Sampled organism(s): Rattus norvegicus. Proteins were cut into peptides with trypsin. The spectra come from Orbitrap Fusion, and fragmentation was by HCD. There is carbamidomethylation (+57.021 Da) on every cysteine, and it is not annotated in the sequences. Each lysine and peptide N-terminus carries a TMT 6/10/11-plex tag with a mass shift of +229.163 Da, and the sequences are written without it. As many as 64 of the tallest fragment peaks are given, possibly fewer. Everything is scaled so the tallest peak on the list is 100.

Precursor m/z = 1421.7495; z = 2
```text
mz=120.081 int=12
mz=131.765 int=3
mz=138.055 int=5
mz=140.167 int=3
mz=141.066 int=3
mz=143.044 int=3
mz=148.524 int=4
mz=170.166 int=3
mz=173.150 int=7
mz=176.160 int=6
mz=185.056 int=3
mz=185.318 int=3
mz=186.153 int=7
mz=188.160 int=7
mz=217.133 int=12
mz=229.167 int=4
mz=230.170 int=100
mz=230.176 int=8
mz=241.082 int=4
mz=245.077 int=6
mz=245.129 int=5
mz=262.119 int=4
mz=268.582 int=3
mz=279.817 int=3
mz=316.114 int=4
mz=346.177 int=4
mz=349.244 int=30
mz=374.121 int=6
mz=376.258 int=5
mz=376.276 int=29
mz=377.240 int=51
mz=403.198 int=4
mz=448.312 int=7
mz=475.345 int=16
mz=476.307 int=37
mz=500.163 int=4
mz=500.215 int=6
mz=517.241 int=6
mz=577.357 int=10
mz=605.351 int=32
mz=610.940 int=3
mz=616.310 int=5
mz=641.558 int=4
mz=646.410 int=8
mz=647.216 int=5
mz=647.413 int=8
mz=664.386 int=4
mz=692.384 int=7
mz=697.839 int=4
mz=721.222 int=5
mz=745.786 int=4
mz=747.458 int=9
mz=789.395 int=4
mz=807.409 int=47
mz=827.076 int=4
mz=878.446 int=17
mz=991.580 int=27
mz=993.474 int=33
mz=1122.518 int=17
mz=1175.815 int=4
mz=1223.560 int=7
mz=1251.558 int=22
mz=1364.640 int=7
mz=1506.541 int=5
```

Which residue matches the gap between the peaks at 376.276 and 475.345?
Between the peaks lies a gap of 99.069, matching valine (V), for which the residue mass is 99.068.

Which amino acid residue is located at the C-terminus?
Lysine [K].

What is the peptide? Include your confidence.
FVESDADEELLFNIPFTGNVK - confident

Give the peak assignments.
120.08 is imm. F | 217.13 is internal-PF-CO | 230.17 is intact tag | 245.08 is internal-DE | 245.13 is internal-PF | 262.12 is internal-FN | 316.11 is internal-ADE | 346.18 is internal-PFT | 349.24 is a_1 | 374.12 is internal-DEE | 376.28 is y_1 | 377.24 is b_1 | 403.20 is internal-PFTG | 448.31 is a_2 | 475.35 is y_2 | 476.31 is b_2 | 517.24 is internal-PFTGN | 577.36 is a_3 | 605.35 is b_3 | 616.31 is internal-PFTGNV | 646.41 is y_4 | 664.39 is a_4 | 692.38 is b_4 | 747.46 is y_5 | 789.40 is b_5-H2O | 807.41 is b_5 | 878.45 is b_6 | 991.58 is y_7 | 993.47 is b_7 | 1122.52 is b_8 | 1223.56 is a_9 | 1251.56 is b_9 | 1364.64 is b_10

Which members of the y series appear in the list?
y1, y2, y4, y5 and y7.

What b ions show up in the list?
b1, b2, b3, b4, b5, b6, b7, b8, b9 and b10.

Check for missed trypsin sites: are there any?
None present.